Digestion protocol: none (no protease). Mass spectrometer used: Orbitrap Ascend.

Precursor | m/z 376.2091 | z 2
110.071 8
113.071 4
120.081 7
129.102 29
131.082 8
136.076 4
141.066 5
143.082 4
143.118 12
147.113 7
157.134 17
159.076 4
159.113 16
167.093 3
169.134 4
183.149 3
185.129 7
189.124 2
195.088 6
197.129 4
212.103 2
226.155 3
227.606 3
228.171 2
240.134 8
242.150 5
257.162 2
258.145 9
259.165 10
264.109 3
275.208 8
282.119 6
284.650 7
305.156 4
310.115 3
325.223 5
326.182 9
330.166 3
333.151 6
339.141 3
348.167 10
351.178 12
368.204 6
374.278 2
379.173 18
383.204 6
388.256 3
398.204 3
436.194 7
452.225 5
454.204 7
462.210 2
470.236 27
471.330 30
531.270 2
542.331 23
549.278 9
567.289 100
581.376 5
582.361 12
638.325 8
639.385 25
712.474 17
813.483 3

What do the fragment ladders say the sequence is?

The precursor has m/z 376.2091 and charge 2+, which gives a neutral mass of 750.404 Da.

y ions read from the C-terminal end; the starting point is water plus a proton (19.018):
y2 189.124: +170.106 = maybe A + V, or G + L/I; order not shown
y3 326.182: +137.058 = H
y4 383.204: +57.022 = G
y5 470.236: +87.032 = S
y6 567.289: +97.053 = P
y7 638.325: +71.036 = A
Subtracting the last y ion from MH+: 113.09 = L/I

These singly charged ions give only part of the sequence: LAPSGH(170.106 Da). Leu and Ile weigh the same, so both are written L.

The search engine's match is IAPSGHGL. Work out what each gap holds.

Gap 170.106 -> GL (170.106)
The whole peptide comes to 750.402 Da, against 750.404 measured.

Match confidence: 0.99
Peak annotations:
567.289: y6
470.236: y5
379.173: PSGH internal
157.134: a2
326.182: y3
549.278: y6-H2O
638.325: y7
110.071: imm. H
436.194: PSGHG internal
185.129: b2
383.204: y4
282.119: SGH internal
452.225: y5-H2O
264.109: SGH-H2O internal
339.141: SGHG internal
189.124: y2